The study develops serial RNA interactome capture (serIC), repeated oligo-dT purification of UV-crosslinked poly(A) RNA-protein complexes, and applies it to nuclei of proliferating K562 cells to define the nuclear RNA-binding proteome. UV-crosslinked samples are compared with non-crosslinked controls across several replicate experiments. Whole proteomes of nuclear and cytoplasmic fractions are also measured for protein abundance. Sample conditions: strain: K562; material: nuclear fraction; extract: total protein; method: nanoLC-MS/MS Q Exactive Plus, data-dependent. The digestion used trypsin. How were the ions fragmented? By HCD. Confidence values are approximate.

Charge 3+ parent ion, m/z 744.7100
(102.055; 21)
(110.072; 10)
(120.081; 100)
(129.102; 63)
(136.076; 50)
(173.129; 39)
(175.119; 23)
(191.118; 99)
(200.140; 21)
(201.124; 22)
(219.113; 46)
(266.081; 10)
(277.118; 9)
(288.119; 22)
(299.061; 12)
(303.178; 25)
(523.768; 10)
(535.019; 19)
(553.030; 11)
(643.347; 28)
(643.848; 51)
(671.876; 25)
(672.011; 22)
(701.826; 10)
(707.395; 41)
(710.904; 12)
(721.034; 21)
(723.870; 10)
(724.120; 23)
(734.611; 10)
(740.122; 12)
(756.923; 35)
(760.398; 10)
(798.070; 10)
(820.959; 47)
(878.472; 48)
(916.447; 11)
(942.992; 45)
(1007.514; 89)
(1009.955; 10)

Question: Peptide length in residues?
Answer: The peptide has 19 residues.

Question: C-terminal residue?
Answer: It is arginine (R).

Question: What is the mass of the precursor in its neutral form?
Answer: M = (m/z − 1.00728) × 3 = 2231.108 Da.

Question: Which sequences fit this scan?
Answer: AFEEDQVAGRLKEDVLEQR (confidence 0.90)

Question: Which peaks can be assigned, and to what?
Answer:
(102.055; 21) [immonium E]
(110.072; 10) [?]
(120.081; 100) [immonium F]
(129.102; 63) [?]
(136.076; 50) [?]
(173.129; 39) [?]
(175.119; 23) [y1]
(191.118; 99) [a2]
(200.140; 21) [?]
(201.124; 22) [?]
(219.113; 46) [b2]
(266.081; 10) [?]
(277.118; 9) [FE internal]
(288.119; 22) [?]
(299.061; 12) [?]
(303.178; 25) [y2]
(523.768; 10) [?]
(535.019; 19) [?]
(553.030; 11) [?]
(643.347; 28) [?]
(643.848; 51) [?]
(671.876; 25) [y11^2]
(672.011; 22) [y17^3]
(701.826; 10) [?]
(707.395; 41) [y12^2]
(710.904; 12) [?]
(721.034; 21) [y18^3]
(723.870; 10) [?]
(724.120; 23) [?]
(734.611; 10) [?]
(740.122; 12) [?]
(756.923; 35) [y13^2]
(760.398; 10) [?]
(798.070; 10) [?]
(820.959; 47) [y14^2]
(878.472; 48) [y15^2]
(916.447; 11) [?]
(942.992; 45) [y16^2]
(1007.514; 89) [y17^2]
(1009.955; 10) [?]